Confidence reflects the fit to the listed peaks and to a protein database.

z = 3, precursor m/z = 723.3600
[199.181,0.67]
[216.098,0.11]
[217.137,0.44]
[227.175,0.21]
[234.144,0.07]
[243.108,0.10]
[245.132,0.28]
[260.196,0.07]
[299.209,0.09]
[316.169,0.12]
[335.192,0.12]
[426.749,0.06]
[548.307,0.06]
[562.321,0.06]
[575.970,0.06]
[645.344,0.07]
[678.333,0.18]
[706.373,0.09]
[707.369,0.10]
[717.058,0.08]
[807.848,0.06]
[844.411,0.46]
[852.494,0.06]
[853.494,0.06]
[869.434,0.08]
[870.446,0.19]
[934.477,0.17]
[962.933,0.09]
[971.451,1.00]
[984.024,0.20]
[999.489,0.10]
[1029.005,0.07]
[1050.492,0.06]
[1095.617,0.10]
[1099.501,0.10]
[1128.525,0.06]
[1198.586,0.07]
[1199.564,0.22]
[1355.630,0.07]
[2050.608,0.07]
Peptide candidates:
#1 IISQNQEAGKYNMENLTSK (probable)
Modified residues: none; Mass error: +0.1 ppm; Explained intensity: 39%; Backbone bonds with an ion: 6 of 18; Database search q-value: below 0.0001; Protein: Fatty acid-binding protein homolog 4 (lbp-4, Q23092); Precursor neutral mass: 2167.058 Da; Order taken from the database: S3-E7, A8-K10, Y11-E14, N15-L16, S18-K19
Peak labels:
199.18	a(2)
227.18	b(2)
234.14	y(2)
335.19	y(3)
562.32	y(5)
678.33	y(12)++
962.93	y(17)-NH3++
971.45	y(17)++
1099.50	y(9)

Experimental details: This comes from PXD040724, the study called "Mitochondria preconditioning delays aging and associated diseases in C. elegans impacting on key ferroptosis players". The sample analysed here came from Caenorhabditis elegans. Recorded for this sample: material: whole worms; extract: tryptic digest of worm lysate. Protease: trypsin. The instrument used was Q Exactive.